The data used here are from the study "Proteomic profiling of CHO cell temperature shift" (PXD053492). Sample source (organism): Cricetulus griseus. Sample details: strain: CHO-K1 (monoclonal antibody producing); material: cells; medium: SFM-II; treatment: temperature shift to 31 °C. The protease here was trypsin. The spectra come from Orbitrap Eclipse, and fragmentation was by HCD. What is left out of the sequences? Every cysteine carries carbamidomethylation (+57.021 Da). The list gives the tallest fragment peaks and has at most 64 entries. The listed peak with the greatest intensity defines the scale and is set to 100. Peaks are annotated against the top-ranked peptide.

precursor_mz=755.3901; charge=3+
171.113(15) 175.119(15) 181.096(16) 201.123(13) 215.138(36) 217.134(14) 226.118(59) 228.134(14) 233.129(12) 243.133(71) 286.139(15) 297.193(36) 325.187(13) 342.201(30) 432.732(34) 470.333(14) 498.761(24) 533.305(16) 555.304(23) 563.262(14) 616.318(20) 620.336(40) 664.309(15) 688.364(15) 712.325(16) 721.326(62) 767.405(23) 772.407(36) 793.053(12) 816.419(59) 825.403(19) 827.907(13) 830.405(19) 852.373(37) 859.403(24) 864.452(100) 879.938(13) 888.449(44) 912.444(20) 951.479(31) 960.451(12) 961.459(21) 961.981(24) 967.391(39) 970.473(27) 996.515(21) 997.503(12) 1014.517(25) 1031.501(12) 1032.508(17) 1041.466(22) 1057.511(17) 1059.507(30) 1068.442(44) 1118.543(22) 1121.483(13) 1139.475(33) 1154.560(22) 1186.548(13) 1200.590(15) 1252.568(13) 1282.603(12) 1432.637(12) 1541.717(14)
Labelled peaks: [(175.119, "y1"), (215.138, "a2"), (243.133, "b2"), (286.139, "internal-GDL"), (297.193, "internal-PAK"), (342.201, "b3"), (432.732, "y8^2"), (533.305, "y5"), (620.336, "y6"), (767.405, "y7"), (864.452, "y8"), (879.938, "y17-NH3^2"), (888.449, "y17^2"), (951.479, "y9"), (961.981, "y18^2"), (1200.590, "b11")]
Candidate peptides:
1. IEVFPAKENGDLSPFSGTSLR [0.99]
Molecular formula: C101H158N26O33 | Calculated mass: 2263.1485 Da | Error: +0.0 ppm | Explained intensity: 34% | Bonds covered: 10 of 20 | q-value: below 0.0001
Probably co-isolated: IPSAVGYQPTLATDMGTMQER/3 at m/z 756.02, with y4 563.262, y5 664.309, b7 688.364, y6 721.326, b8 816.419, y7 852.373, y8 967.391, y9 1068.442, y10 1139.475, y11 1252.568